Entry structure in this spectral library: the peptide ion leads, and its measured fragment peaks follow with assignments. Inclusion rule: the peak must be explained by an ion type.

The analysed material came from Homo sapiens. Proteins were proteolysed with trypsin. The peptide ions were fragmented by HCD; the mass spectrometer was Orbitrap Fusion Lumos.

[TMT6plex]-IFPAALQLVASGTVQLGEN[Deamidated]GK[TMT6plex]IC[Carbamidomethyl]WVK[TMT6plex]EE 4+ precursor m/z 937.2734
120.080 | 17 <immonium F>,
159.090 | 4 <immonium W>,
169.097 | 4 <PA internal>,
230.170 | 24 <intact tag>,
242.150 | 19 <LQ internal>,
490.323 | 11 <b2+>,
634.367 | 12 <y3+>,
658.410 | 18 <b4+>,
729.449 | 100 <b5+>,
803.445 | 10 <C[Carbamidomethyl]WVK[TMT6plex] internal>,
803.955 | 75 <y9++>,
842.533 | 36 <b6+>,
861.467 | 24 <y10++>,
925.981 | 7 <y11++>,
954.499 | 37 <y12++>,
970.590 | 38 <b7+>,
1011.040 | 22 <y13++>,
1066.062 | 7 <y14-H2O++>,
1066.560 | 15 <y14-NH3++>,
1075.075 | 14 <y14++>,
1079.535 | 15 <y6+>,
1083.672 | 17 <b8+>,
1124.606 | 10 <y15++>,
1175.136 | 11 <y16++>,
1203.637 | 24 <y17++>,
1247.156 | 19 <y18++>,
1253.761 | 7 <b10+>,
1282.680 | 17 <y19++>,
1323.200 | 8 <y20-H2O++>,
1332.203 | 10 <y20++>
Confidence: 0.98

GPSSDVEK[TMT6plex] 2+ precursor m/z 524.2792
155.081 | 23 <b2+>,
157.060 | 2 <SS-H2O internal>,
157.097 | 4 <PS-CO internal>,
167.081 | 4 <PS-H2O internal>,
175.071 | 2 <SS internal>,
185.092 | 4 <PS internal>,
214.119 | 2 <a3+>,
224.102 | 9 <b3-H2O+>,
230.170 | 22 <intact tag>,
242.113 | 17 <b3+>,
272.088 | 5 <SSD-H2O internal>,
290.097 | 3 <SSD internal>,
311.135 | 6 <b4-H2O+>,
359.249 | 2 <y1-NH3+>,
376.276 | 52 <y1+>,
387.151 | 9 <PSSD internal>,
426.162 | 10 <b5-H2O+>,
444.173 | 8 <b5+>,
487.308 | 13 <y2-H2O+>,
495.771 | 6 <y7++>,
505.319 | 100 <y2+>,
604.387 | 68 <y3+>,
701.408 | 2 <y4-H2O+>,
719.414 | 49 <y4+>,
788.434 | 5 <y5-H2O+>,
806.445 | 52 <y5+>,
875.466 | 6 <y6-H2O+>,
893.478 | 61 <y6+>
Confidence: 0.99

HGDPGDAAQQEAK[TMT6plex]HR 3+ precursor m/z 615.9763
110.071 | 37 <immonium H>,
167.093 | 5 <a2+>,
175.119 | 9 <y1+>,
195.087 | 24 <b2+>,
230.170 | 2 <intact tag>,
270.109 | 5 <GDP internal>,
292.104 | 16 <b3-H2O+>,
310.115 | 27 <b3+>,
312.178 | 2 <y2+>,
341.146 | 3 <PGDA internal>,
370.740 | 3 <y4++>,
385.135 | 1 <DPGD internal>,
412.183 | 2 <PGDAA internal>,
499.292 | 1 <y6++>,
512.940 | 1 <y12+++>,
554.806 | 1 <y7-NH3++>,
563.319 | 2 <y7++>,
579.215 | 3 <b6+>,
598.838 | 3 <y8++>,
609.973 | 3 <parent-H2O+++>,
625.843 | 2 <y9-NH3++>,
634.357 | 24 <y9++>,
650.256 | 1 <b7+>,
669.436 | 1 <y3+>,
691.867 | 5 <y10++>,
720.380 | 6 <y11++>,
721.287 | 1 <b8+>,
740.472 | 4 <y4+>,
759.901 | 4 <y12-H2O++>,
760.394 | 11 <y12-NH3++>,
767.877 | 1 <b13++>,
768.906 | 100 <y12++>,
817.415 | 1 <y13-H2O++>,
817.907 | 3 <y13-NH3++>,
826.419 | 10 <y13++>,
836.399 | 2 <b14++>,
846.413 | 3 <y14-NH3++>,
854.930 | 19 <y14++>,
869.513 | 3 <y5+>,
980.546 | 1 <y6-NH3+>,
997.570 | 4 <y6+>,
1108.605 | 1 <y7-NH3+>,
1125.627 | 3 <y7+>,
1196.660 | 2 <y8+>
Confidence: 0.99